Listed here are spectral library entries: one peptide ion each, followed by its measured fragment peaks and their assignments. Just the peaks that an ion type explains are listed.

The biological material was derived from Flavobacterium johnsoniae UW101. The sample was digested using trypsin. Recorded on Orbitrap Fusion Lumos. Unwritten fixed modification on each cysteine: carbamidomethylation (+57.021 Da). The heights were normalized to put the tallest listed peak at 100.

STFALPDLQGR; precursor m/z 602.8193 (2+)
120.080 19 imm F
171.077 8 b2-H2O
175.119 11 y1
189.087 5 b2
219.113 11 FA internal
318.145 19 b3-H2O
336.155 10 b3
343.186 11 y6++
389.184 7 b4-H2O
407.193 12 b4
473.284 15 y4
685.363 100 y6
798.448 22 y7
869.481 20 y8
1016.547 9 y9
Assignment confidence: 0.99